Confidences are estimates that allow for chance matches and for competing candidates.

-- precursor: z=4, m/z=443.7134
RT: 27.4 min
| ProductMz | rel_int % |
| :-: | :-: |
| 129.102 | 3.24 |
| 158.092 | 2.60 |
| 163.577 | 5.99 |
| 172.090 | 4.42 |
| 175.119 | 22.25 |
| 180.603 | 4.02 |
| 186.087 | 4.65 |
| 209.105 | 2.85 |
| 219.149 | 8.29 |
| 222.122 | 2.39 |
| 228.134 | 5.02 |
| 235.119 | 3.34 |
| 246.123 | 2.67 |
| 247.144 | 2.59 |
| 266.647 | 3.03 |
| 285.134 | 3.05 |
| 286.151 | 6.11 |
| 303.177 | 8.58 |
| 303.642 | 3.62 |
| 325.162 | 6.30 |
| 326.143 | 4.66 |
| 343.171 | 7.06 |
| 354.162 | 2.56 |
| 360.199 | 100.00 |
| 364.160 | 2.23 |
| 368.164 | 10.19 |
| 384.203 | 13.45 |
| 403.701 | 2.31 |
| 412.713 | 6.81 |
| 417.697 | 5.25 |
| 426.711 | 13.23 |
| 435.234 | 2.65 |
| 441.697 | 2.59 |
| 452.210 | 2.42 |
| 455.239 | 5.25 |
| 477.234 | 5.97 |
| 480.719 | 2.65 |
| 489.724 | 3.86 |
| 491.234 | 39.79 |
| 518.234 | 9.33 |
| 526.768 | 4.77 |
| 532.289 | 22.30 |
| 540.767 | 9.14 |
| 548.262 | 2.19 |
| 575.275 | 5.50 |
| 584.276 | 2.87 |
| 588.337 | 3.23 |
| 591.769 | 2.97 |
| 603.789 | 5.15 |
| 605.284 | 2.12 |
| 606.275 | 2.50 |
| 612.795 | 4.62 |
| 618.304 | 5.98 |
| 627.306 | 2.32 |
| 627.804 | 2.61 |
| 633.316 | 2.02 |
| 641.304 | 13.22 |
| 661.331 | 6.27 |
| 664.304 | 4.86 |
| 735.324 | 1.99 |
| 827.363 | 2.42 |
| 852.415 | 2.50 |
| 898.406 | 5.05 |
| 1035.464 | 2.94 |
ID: VFHAYPHEVSGGMGQR
Chance of being right: 99%
Modified residues: none
Elemental formula: C78H114N24O22S
Share of listed intensity explained: 66%
From protein: ABC transporter related protein (Pden_1251, A1B1G2)
Protein's organism: Paracoccus denitrificans
Order taken from the database: V1-F2, P6-H7, E8-V9
Labelled peaks:
- y1, 175.12
- y2, 303.18
- y3, 360.20
- y3(2+), 180.60
- y4, 491.23
- y4(2+), 246.12
- y5, 548.26
- y6, 605.28
- b2, 247.14
- b3, 384.20
- b4, 455.24
- b5, 618.30
- b7, 852.42
- b7(2+), 426.71
- b9(2+), 540.77
- b11(2+), 612.80
- b12(2+), 641.30
- y1-17, 158.09
- y2-17, 286.15
- y3-17, 343.17
- y3-17(2+), 172.09
- b10-18(2+), 575.28
- b11-18(2+), 603.79
- a2, 219.15
- int. GQ, 186.09
- int. HA, 209.11
- int. PH, 235.12
- int. FH, 285.13
- int. PHE, 364.16

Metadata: The sample derives from Paracoccus denitrificans SD1. Sample conditions: material: cells. The enzyme used for digestion was trypsin. Mass spectrometer Orbitrap Exploris 480, fragmentation HCD.